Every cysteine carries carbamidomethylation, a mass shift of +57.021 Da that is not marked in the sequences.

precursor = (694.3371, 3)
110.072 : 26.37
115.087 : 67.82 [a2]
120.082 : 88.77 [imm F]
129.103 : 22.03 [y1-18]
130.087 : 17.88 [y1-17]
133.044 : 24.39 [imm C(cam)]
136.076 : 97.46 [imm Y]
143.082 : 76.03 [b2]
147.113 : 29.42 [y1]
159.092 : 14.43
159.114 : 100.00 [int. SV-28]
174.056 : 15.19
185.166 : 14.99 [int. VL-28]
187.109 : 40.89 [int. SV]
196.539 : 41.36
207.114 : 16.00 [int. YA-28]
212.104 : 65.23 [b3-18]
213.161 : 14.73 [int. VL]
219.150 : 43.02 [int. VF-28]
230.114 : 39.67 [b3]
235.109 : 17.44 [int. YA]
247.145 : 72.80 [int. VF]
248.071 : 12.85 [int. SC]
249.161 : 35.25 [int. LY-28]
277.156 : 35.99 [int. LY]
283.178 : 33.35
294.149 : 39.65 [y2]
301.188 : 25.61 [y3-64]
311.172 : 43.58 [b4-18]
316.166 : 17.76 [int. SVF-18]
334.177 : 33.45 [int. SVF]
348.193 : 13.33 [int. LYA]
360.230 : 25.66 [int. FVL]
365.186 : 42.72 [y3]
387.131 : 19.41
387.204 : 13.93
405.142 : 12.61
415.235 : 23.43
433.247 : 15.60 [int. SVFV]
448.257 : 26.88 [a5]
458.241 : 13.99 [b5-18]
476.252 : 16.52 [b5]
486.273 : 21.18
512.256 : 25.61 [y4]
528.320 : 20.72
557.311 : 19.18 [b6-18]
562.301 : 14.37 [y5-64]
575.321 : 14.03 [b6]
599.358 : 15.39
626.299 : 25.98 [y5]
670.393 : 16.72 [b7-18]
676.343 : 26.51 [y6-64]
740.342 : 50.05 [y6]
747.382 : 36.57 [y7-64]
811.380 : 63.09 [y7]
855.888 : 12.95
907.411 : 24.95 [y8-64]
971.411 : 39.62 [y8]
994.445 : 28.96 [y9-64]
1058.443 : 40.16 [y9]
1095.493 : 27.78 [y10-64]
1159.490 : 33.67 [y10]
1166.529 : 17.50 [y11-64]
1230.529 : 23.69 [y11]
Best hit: AASVFVLYATSCANNFAM[Oxidation]K (secure)
Modified residues: oxidation on M18
Error: +6.6 ppm
Intensity explained: 87%
Species: Homo sapiens
Order not fixed by the main ion series: V4-F5, L7-Y8

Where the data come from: The sample derives from Homo sapiens. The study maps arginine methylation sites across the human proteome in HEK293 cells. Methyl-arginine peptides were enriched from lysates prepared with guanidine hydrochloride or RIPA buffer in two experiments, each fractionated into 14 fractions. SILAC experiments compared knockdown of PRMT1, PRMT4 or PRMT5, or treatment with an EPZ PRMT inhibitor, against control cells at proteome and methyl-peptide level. Sample details: strain: HEK293; material: cells; fraction: 14. The sample was digested using trypsin. Fragmentation technique: HCD.